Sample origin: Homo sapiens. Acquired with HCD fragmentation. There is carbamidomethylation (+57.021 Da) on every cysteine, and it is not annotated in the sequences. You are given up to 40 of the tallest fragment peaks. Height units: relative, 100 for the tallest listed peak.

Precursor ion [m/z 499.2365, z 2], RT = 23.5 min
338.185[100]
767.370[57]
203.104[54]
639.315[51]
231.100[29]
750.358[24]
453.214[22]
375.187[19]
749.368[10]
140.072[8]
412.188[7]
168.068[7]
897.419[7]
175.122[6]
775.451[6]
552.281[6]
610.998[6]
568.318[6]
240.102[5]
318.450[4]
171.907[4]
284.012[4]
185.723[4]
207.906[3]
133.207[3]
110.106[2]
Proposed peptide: TEQSVDYR
Certainty: 99%
Competing matches: none found
Mods: none
Monoisotopic mass: 996.4512 Da
Error: +7.2 ppm
Protein's organism: Homo sapiens
Peak annotations:
| m/z | ion |
|---|---|
| 338.185 | y2+ |
| 767.370 | y6+ |
| 203.104 | a2+ |
| 639.315 | y5+ |
| 231.100 | b2+ |
| 453.214 | y3+ |
| 375.187 | y6-H2O++ |
| 749.368 | y6-H2O+ |
| 175.122 | y1+ |
| 552.281 | y4+ |